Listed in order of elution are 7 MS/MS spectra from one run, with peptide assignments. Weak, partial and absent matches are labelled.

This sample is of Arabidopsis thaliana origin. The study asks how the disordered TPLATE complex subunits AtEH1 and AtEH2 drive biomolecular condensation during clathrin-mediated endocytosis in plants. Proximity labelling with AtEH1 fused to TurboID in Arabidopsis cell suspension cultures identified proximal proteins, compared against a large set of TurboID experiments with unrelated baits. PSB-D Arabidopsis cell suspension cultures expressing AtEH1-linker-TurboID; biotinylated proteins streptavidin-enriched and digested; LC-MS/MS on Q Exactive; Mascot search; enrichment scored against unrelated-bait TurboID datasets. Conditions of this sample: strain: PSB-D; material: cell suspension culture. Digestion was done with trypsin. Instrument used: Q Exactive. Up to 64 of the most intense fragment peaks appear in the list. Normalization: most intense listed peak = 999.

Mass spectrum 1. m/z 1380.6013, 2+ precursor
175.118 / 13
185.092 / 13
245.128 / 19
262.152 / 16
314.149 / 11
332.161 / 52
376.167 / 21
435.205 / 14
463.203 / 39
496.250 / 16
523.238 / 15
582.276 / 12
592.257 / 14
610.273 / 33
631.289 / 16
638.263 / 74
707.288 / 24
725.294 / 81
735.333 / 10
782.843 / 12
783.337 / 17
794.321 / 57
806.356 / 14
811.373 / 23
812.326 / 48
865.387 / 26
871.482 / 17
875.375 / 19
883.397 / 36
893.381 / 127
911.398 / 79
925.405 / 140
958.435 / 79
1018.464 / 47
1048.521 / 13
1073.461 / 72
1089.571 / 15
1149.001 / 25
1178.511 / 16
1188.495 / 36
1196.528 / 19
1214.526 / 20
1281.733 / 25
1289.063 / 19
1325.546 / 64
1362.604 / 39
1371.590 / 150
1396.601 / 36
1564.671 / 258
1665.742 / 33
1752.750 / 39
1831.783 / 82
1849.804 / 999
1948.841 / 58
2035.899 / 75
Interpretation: SPFMFDSVPSTPAAHDDFSNNSFSR
Probability correct: 99%
Explained intensity: 90% | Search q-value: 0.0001 | Residues whose order the peaks leave open: S1-P2, P12-A13, S19-N21, S22-F23
Fragment annotation:
175.118 / 13 y1
185.092 / 13 b2
245.128 / 19 y2-17
262.152 / 16 y2
314.149 / 11 b3-18
332.161 / 52 b3
376.167 / 21 PFM internal
435.205 / 14 a4
463.203 / 39 b4
496.250 / 16 y4
523.238 / 15 PFMF internal
582.276 / 12 a5
592.257 / 14 b5-18
610.273 / 33 b5
631.289 / 16 ?
638.263 / 74 PFMFD internal
707.288 / 24 b6-18
725.294 / 81 b6
735.333 / 10 ?
782.843 / 12 y14(2+)
783.337 / 17 ?
794.321 / 57 b7-18
806.356 / 14 ?
811.373 / 23 y7
812.326 / 48 b7
865.387 / 26 ?
871.482 / 17 ?
875.375 / 19 ?
883.397 / 36 a8
893.381 / 127 b8-18
911.398 / 79 b8
925.405 / 140 y17(2+)
958.435 / 79 y8
1018.464 / 47 y19(2+)
1048.521 / 13 ?
1073.461 / 72 y9
1089.571 / 15 ?
1149.001 / 25 ?
1178.511 / 16 b11-18
1188.495 / 36 y10
1196.528 / 19 b11
1214.526 / 20 ?
1281.733 / 25 ?
1289.063 / 19 ?
1325.546 / 64 y11
1362.604 / 39 ?
1371.590 / 150 p-18(2+)
1396.601 / 36 y12
1564.671 / 258 y14
1665.742 / 33 y15
1752.750 / 39 y16
1831.783 / 82 y17-18
1849.804 / 999 y17
1948.841 / 58 ?
2035.899 / 75 y19

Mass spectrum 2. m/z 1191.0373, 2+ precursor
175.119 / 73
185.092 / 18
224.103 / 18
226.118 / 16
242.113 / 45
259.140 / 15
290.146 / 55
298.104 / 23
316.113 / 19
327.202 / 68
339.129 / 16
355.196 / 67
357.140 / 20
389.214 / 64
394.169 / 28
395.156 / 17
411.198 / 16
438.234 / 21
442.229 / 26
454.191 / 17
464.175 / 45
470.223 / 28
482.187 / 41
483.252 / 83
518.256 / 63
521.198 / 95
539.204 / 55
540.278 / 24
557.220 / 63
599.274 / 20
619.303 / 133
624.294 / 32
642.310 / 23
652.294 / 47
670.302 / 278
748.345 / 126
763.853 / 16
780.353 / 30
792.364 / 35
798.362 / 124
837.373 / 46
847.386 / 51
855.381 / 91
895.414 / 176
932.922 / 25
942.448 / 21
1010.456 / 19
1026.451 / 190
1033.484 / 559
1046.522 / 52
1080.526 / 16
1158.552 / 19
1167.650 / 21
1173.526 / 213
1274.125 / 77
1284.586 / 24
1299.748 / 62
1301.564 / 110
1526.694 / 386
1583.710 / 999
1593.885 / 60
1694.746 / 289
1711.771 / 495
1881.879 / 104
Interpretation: EADPSGIQGPQQFMFETEVDR
Probability correct: 99%
Explained intensity: 85% | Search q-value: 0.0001 | Residues whose order the peaks leave open: E1-D3, P4-S5, P10-Q12
Fragment annotation:
175.119 / 73 y1
185.092 / 18 PS internal
224.103 / 18 PSG-18 internal
226.118 / 16 PQ internal
242.113 / 45 PSG internal
259.140 / 15 ?
290.146 / 55 y2
298.104 / 23 b3-18
316.113 / 19 b3
327.202 / 68 ?
339.129 / 16 ?
355.196 / 67 PSGI internal
357.140 / 20 DPSG internal
389.214 / 64 y3
394.169 / 28 ?
395.156 / 17 b4-18
411.198 / 16 QGPQ internal
438.234 / 21 ?
442.229 / 26 ?
454.191 / 17 ?
464.175 / 45 ?
470.223 / 28 ?
482.187 / 41 b5-18
483.252 / 83 PSGIQ internal
518.256 / 63 y4
521.198 / 95 ?
539.204 / 55 b6-18
540.278 / 24 PSGIQG internal
557.220 / 63 b6
599.274 / 20 ?
619.303 / 133 y5
624.294 / 32 ?
642.310 / 23 a7
652.294 / 47 b7-18
670.302 / 278 b7
748.345 / 126 y6
763.853 / 16 y12(2+)
780.353 / 30 b8-18
792.364 / 35 y13(2+)
798.362 / 124 b8
837.373 / 46 b9-18
847.386 / 51 y14-18(2+)
855.381 / 91 b9
895.414 / 176 y7
932.922 / 25 y16-17(2+)
942.448 / 21 ?
1010.456 / 19 ?
1026.451 / 190 y8
1033.484 / 559 y18(2+)
1046.522 / 52 ?
1080.526 / 16 ?
1158.552 / 19 ?
1167.650 / 21 ?
1173.526 / 213 y9
1274.125 / 77 ?
1284.586 / 24 ?
1299.748 / 62 ?
1301.564 / 110 ?
1526.694 / 386 y12
1583.710 / 999 y13
1593.885 / 60 ?
1694.746 / 289 y14-17
1711.771 / 495 y14
1881.879 / 104 y16

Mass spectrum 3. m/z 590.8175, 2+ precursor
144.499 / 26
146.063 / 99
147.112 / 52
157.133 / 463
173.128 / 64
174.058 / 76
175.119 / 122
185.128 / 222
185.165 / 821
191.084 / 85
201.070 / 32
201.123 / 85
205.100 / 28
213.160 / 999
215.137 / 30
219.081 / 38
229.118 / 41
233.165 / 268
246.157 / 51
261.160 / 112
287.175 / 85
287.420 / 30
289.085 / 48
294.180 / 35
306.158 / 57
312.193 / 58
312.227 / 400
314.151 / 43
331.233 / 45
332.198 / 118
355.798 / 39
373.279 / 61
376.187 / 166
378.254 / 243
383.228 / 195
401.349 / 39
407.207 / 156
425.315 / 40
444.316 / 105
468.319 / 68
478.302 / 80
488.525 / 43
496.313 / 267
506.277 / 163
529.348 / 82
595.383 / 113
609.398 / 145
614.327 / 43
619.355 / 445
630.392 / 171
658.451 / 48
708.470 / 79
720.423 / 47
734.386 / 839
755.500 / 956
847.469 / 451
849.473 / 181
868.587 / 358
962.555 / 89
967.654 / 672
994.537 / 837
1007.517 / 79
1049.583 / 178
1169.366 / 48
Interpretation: MSLEEFLLAK
Probability correct: 90%
Explained intensity: 8% | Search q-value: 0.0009 | Residues whose order the peaks leave open: E5-F6, L8-A9
Fragment annotation:
144.499 / 26 ?
146.063 / 99 ?
147.112 / 52 y1
157.133 / 463 ?
173.128 / 64 ?
174.058 / 76 ?
175.119 / 122 ?
185.128 / 222 ?
185.165 / 821 ?
191.084 / 85 a2
201.070 / 32 b2-18
201.123 / 85 y2-17
205.100 / 28 ?
213.160 / 999 ?
215.137 / 30 ?
219.081 / 38 b2
229.118 / 41 ?
233.165 / 268 ?
246.157 / 51 ?
261.160 / 112 ?
287.175 / 85 ?
287.420 / 30 ?
289.085 / 48 ?
294.180 / 35 ?
306.158 / 57 ?
312.193 / 58 ?
312.227 / 400 ?
314.151 / 43 b3-18
331.233 / 45 y3
332.198 / 118 ?
355.798 / 39 ?
373.279 / 61 ?
376.187 / 166 ?
378.254 / 243 ?
383.228 / 195 ?
401.349 / 39 ?
407.207 / 156 ?
425.315 / 40 ?
444.316 / 105 y4
468.319 / 68 ?
478.302 / 80 ?
488.525 / 43 ?
496.313 / 267 ?
506.277 / 163 ?
529.348 / 82 ?
595.383 / 113 ?
609.398 / 145 ?
614.327 / 43 ?
619.355 / 445 ?
630.392 / 171 ?
658.451 / 48 ?
708.470 / 79 ?
720.423 / 47 y6
734.386 / 839 ?
755.500 / 956 ?
847.469 / 451 ?
849.473 / 181 y7
868.587 / 358 ?
962.555 / 89 y8
967.654 / 672 ?
994.537 / 837 ?
1007.517 / 79 ?
1049.583 / 178 y9
1169.366 / 48 ?
Probably co-isolated: AIFLDLVTMR (2+, m/z 589.83): 175.119 -> y1, 185.128 -> b2, 306.158 -> y2, 332.198 -> b3, 407.207 -> y3, 506.277 -> y4, 619.355 -> y5, 734.386 -> y6, 847.469 -> y7, 994.537 -> y8

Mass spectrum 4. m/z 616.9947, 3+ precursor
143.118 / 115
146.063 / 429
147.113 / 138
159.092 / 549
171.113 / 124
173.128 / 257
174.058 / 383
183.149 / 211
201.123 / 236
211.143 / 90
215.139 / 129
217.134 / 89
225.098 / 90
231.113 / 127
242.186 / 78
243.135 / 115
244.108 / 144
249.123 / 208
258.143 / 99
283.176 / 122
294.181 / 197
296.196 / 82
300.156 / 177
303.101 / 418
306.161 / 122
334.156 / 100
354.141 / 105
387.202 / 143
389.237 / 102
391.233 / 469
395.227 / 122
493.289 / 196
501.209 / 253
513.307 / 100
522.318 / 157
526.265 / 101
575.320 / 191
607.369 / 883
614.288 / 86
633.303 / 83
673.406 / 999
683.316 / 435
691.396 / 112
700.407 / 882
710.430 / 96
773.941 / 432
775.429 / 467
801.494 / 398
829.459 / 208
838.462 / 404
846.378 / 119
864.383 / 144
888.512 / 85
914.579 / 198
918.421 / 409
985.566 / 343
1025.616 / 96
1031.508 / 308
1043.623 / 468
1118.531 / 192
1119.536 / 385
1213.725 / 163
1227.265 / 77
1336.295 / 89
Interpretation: [+42.0106]-MEFWGIEIKPGKPFK
Probability correct: 99%
Explained intensity: 61% | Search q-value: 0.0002 | Residues whose order the peaks leave open: G5-I6, P10-K12
Fragment annotation:
143.118 / 115 GI-28 internal
146.063 / 429 a1
147.113 / 138 y1
159.092 / 549 imm. W
171.113 / 124 GI internal
173.128 / 257 ?
174.058 / 383 b1
183.149 / 211 ?
201.123 / 236 ?
211.143 / 90 ?
215.139 / 129 IE-28 internal
217.134 / 89 ?
225.098 / 90 ?
231.113 / 127 ?
242.186 / 78 IK internal
243.135 / 115 IE internal
244.108 / 144 WG internal
249.123 / 208 ?
258.143 / 99 ?
283.176 / 122 KPG internal
294.181 / 197 y2
296.196 / 82 ?
300.156 / 177 GIE internal
303.101 / 418 b2
306.161 / 122 FW-28 internal
334.156 / 100 FW internal
354.141 / 105 ?
387.202 / 143 ?
389.237 / 102 ?
391.233 / 469 y3
395.227 / 122 ?
493.289 / 196 ?
501.209 / 253 ?
513.307 / 100 y9-18(2+)
522.318 / 157 y9(2+)
526.265 / 101 ?
575.320 / 191 ?
607.369 / 883 y11(2+)
614.288 / 86 ?
633.303 / 83 ?
673.406 / 999 y6
683.316 / 435 ?
691.396 / 112 y12-18(2+)
700.407 / 882 y12(2+)
710.430 / 96 ?
773.941 / 432 y13(2+)
775.429 / 467 ?
801.494 / 398 y7
829.459 / 208 y14-18(2+)
838.462 / 404 y14(2+)
846.378 / 119 ?
864.383 / 144 ?
888.512 / 85 ?
914.579 / 198 y8
918.421 / 409 ?
985.566 / 343 ?
1025.616 / 96 y9-18
1031.508 / 308 ?
1043.623 / 468 y9
1118.531 / 192 ?
1119.536 / 385 ?
1213.725 / 163 y11
1227.265 / 77 ?
1336.295 / 89 ?
Probably co-isolated: ISLFNMMTFK (2+, m/z 616.31): 201.123 -> b2, 395.227 -> y3, 526.265 -> y4, 575.320 -> b5, 918.421 -> y7, 1031.508 -> y8, 1118.531 -> y9

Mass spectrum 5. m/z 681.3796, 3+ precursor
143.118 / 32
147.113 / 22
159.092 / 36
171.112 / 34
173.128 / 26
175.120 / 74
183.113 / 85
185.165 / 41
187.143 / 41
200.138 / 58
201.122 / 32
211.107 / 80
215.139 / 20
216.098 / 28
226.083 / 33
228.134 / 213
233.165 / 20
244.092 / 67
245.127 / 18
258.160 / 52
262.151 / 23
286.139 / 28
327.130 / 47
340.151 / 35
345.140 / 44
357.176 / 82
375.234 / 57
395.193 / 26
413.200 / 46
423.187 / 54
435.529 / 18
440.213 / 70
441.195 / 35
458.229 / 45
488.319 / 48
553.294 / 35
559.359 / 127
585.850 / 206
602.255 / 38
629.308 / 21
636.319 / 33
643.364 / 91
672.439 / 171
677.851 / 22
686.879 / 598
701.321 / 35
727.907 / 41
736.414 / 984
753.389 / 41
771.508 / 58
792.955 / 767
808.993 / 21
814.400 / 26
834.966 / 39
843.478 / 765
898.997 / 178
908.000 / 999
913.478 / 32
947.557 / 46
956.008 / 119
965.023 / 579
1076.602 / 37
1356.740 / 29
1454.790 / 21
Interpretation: LNETLVSDRNEVLALLSR
Probability correct: 99%
Explained intensity: 89% | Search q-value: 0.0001 | Residues whose order the peaks leave open: R9-E11
Fragment annotation:
143.118 / 32 ?
147.113 / 22 ?
159.092 / 36 ?
171.112 / 34 ?
173.128 / 26 LS-28 internal
175.120 / 74 y1
183.113 / 85 LS-18 internal
185.165 / 41 ?
187.143 / 41 TL-28 internal
200.138 / 58 a2
201.122 / 32 LS internal
211.107 / 80 b2-17
215.139 / 20 TL internal
216.098 / 28 NE-28 internal
226.083 / 33 NE-18 internal
228.134 / 213 b2
233.165 / 20 ?
244.092 / 67 NE internal
245.127 / 18 y2-17
258.160 / 52 ?
262.151 / 23 y2
286.139 / 28 ?
327.130 / 47 NET-18 internal
340.151 / 35 b3-17
345.140 / 44 NET internal
357.176 / 82 b3
375.234 / 57 y3
395.193 / 26 ?
413.200 / 46 ?
423.187 / 54 ?
435.529 / 18 ?
440.213 / 70 b4-18
441.195 / 35 b4-17
458.229 / 45 b4
488.319 / 48 y4
553.294 / 35 b5-18
559.359 / 127 y5
585.850 / 206 y10(2+)
602.255 / 38 ?
629.308 / 21 ?
636.319 / 33 b11(2+)
643.364 / 91 y11(2+)
672.439 / 171 y6
677.851 / 22 ?
686.879 / 598 y12(2+)
701.321 / 35 ?
727.907 / 41 y13-17(2+)
736.414 / 984 y13(2+)
753.389 / 41 ?
771.508 / 58 y7
792.955 / 767 y14(2+)
808.993 / 21 ?
814.400 / 26 ?
834.966 / 39 y15-17(2+)
843.478 / 765 y15(2+)
898.997 / 178 y16-18(2+)
908.000 / 999 y16(2+)
913.478 / 32 ?
947.557 / 46 ?
956.008 / 119 ?
965.023 / 579 y17(2+)
1076.602 / 37 ?
1356.740 / 29 ?
1454.790 / 21 y13-17

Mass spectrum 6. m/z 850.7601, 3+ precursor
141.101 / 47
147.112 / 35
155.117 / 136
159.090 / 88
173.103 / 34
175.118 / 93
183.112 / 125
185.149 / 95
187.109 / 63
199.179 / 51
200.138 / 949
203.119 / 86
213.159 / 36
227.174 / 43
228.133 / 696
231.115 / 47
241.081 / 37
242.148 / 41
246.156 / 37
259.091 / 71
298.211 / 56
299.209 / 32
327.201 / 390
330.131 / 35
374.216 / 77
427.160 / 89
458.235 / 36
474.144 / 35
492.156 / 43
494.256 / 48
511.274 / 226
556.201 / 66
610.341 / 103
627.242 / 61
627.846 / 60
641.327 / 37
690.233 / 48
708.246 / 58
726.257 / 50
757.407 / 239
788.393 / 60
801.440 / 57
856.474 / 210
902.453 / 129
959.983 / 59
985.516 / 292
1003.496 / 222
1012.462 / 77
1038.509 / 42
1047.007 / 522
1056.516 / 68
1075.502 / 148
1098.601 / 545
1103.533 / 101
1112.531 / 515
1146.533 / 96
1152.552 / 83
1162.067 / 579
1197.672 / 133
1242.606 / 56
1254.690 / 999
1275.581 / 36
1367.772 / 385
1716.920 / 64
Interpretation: NIVMSSDSDSFIGVLEVFVHQAR
Probability correct: 99%
Explained intensity: 77% | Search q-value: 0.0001 | Residues whose order the peaks leave open: N1-I2, D7-D9, S10-F11
Fragment annotation:
141.101 / 47 ?
147.112 / 35 ?
155.117 / 136 ?
159.090 / 88 ?
173.103 / 34 ?
175.118 / 93 y1
183.112 / 125 ?
185.149 / 95 ?
187.109 / 63 ?
199.179 / 51 ?
200.138 / 949 a2
203.119 / 86 VM-28 internal
213.159 / 36 IV internal
227.174 / 43 ?
228.133 / 696 b2
231.115 / 47 VM internal
241.081 / 37 ?
242.148 / 41 ?
246.156 / 37 y2
259.091 / 71 ?
298.211 / 56 ?
299.209 / 32 a3
327.201 / 390 b3
330.131 / 35 ?
374.216 / 77 y3
427.160 / 89 ?
458.235 / 36 ?
474.144 / 35 ?
492.156 / 43 ?
494.256 / 48 ?
511.274 / 226 y4
556.201 / 66 ?
610.341 / 103 y5
627.242 / 61 ?
627.846 / 60 y11(2+)
641.327 / 37 ?
690.233 / 48 ?
708.246 / 58 ?
726.257 / 50 ?
757.407 / 239 y6
788.393 / 60 ?
801.440 / 57 y14(2+)
856.474 / 210 y7
902.453 / 129 ?
959.983 / 59 y17(2+)
985.516 / 292 y8
1003.496 / 222 y18(2+)
1012.462 / 77 ?
1038.509 / 42 y19-17(2+)
1047.007 / 522 y19(2+)
1056.516 / 68 ?
1075.502 / 148 ?
1098.601 / 545 y9
1103.533 / 101 y20-18(2+)
1112.531 / 515 y20(2+)
1146.533 / 96 ?
1152.552 / 83 ?
1162.067 / 579 y21(2+)
1197.672 / 133 y10
1242.606 / 56 ?
1254.690 / 999 y11
1275.581 / 36 ?
1367.772 / 385 y12
1716.920 / 64 ?

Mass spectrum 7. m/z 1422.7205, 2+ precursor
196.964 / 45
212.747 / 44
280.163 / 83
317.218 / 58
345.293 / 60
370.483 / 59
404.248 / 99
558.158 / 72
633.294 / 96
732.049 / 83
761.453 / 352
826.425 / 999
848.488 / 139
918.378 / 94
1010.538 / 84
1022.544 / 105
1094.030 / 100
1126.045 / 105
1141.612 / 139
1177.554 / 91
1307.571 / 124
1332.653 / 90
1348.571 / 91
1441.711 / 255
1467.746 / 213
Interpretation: TFYAASIFFEILSQFGPVPPDIEQK
Probability correct: 60%
Fragment annotation:
196.964 / 45 ?
212.747 / 44 ?
280.163 / 83 ?
317.218 / 58 ?
345.293 / 60 ?
370.483 / 59 ?
404.248 / 99 ?
558.158 / 72 ?
633.294 / 96 ?
732.049 / 83 ?
761.453 / 352 ?
826.425 / 999 y7
848.488 / 139 ?
918.378 / 94 ?
1010.538 / 84 ?
1022.544 / 105 y9
1094.030 / 100 ?
1126.045 / 105 ?
1141.612 / 139 ?
1177.554 / 91 b10
1307.571 / 124 ?
1332.653 / 90 ?
1348.571 / 91 ?
1441.711 / 255 y13
1467.746 / 213 ?